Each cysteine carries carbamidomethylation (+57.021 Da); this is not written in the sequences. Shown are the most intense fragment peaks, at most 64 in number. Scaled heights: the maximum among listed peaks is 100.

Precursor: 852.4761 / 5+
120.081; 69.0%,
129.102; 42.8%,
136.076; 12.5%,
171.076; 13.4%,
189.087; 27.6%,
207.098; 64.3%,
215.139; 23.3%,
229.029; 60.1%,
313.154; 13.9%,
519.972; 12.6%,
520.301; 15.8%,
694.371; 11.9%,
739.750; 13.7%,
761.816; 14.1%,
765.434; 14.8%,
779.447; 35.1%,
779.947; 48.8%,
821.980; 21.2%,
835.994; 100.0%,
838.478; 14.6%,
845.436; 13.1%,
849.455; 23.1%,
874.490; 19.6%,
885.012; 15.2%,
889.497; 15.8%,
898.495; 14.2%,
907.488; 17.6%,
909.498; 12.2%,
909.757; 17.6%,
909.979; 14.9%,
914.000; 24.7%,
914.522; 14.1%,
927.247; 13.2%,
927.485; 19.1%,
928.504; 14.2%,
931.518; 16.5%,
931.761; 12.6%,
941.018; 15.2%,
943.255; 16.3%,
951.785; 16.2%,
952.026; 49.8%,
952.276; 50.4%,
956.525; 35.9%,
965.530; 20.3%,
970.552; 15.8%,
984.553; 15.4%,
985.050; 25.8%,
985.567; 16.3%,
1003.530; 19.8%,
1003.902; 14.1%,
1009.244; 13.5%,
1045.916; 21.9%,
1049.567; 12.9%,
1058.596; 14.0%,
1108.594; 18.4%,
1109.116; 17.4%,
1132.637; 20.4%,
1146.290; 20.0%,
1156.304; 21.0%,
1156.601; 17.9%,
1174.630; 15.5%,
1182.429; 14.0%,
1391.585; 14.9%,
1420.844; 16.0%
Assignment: KLLSHCLLVTLAAHLPAEFTPAVHASLDKFLASVSTVLTS
Probability correct: 0.60
Annotation:
120.081; 69.0% <Imm-F>,
129.102; 42.8% <?>,
136.076; 12.5% <?>,
171.076; 13.4% <?>,
189.087; 27.6% <y2-18>,
207.098; 64.3% <y2>,
215.139; 23.3% <?>,
229.029; 60.1% <?>,
313.154; 13.9% <?>,
519.972; 12.6% <b14^3>,
520.301; 15.8% <y5>,
694.371; 11.9% <?>,
739.750; 13.7% <?>,
761.816; 14.1% <?>,
765.434; 14.8% <?>,
779.447; 35.1% <b14^2>,
779.947; 48.8% <b14^2 13C>,
821.980; 21.2% <?>,
835.994; 100.0% <b15^2>,
838.478; 14.6% <?>,
845.436; 13.1% <?>,
849.455; 23.1% <?>,
874.490; 19.6% <?>,
885.012; 15.2% <?>,
889.497; 15.8% <?>,
898.495; 14.2% <?>,
907.488; 17.6% <?>,
909.498; 12.2% <?>,
909.757; 17.6% <?>,
909.979; 14.9% <?>,
914.000; 24.7% <?>,
914.522; 14.1% <?>,
927.247; 13.2% <?>,
927.485; 19.1% <?>,
928.504; 14.2% <?>,
931.518; 16.5% <?>,
931.761; 12.6% <?>,
941.018; 15.2% <?>,
943.255; 16.3% <?>,
951.785; 16.2% <?>,
952.026; 49.8% <?>,
952.276; 50.4% <?>,
956.525; 35.9% <?>,
965.530; 20.3% <?>,
970.552; 15.8% <?>,
984.553; 15.4% <b18^2>,
985.050; 25.8% <b18^2 13C>,
985.567; 16.3% <?>,
1003.530; 19.8% <?>,
1003.902; 14.1% <?>,
1009.244; 13.5% <?>,
1045.916; 21.9% <?>,
1049.567; 12.9% <b19-17^2>,
1058.596; 14.0% <?>,
1108.594; 18.4% <?>,
1109.116; 17.4% <?>,
1132.637; 20.4% <?>,
1146.290; 20.0% <?>,
1156.304; 21.0% <?>,
1156.601; 17.9% <?>,
1174.630; 15.5% <?>,
1182.429; 14.0% <?>,
1391.585; 14.9% <?>,
1420.844; 16.0% <b13>

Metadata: Sample species: Homo sapiens. Recorded for this sample: material: frontal cortex; clinical group: Alzheimer's disease. Digestion of the proteins employed Lys-N. Acquisition: HCD on Orbitrap Eclipse.